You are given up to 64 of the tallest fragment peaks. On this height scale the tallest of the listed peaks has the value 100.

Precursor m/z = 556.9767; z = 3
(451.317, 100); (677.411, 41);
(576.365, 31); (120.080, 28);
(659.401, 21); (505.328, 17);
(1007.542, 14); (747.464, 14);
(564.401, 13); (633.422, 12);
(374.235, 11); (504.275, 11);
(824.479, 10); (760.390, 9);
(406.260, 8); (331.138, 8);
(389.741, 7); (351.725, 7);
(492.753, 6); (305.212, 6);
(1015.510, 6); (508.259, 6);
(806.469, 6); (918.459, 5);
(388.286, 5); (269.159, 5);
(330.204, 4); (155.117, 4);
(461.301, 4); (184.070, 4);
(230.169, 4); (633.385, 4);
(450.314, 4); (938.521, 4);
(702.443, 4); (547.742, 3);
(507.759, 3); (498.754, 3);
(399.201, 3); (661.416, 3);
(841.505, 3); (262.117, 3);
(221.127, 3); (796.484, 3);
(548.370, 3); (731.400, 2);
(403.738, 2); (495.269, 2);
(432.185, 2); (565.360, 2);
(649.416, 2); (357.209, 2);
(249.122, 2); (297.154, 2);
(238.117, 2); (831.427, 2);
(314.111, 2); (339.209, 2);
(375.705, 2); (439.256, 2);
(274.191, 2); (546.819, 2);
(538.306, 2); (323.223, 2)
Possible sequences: {"(tmtpro)-TVATFNS(ph)IK(tmtpro)": "99%"}
Formula: C60[13C]14H124N13[15N]4O23P
Calculated mass: 1667.9145 Da
Cleavages seen: 8 of 8
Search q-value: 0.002
Observed mass: 1667.908 Da
Peak annotations: imm. F at 120.08, internal TF-CO at 221.13, internal TF at 249.12, internal FN at 262.12, y(2)-NH3(2+) at 274.19, tag ion at 305.21, y(4)-H3PO4(2+) at 374.24, b(1) at 406.26, y(1) at 451.32, b(2) at 505.33, a(3) at 548.37, y(2) at 564.40, b(3) at 576.37, y(3)-H3PO4 at 633.42, a(4) at 649.42, b(4)-H2O at 659.40, b(4) at 677.41, y(3) at 731.40, y(4)-H3PO4 at 747.46, a(5) at 796.48, b(5)-H2O at 806.47, b(5) at 824.48, b(6) at 938.52, b(7)-H3PO4 at 1007.54

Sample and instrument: Digestion enzyme: trypsin. How were the ions fragmented? By HCD.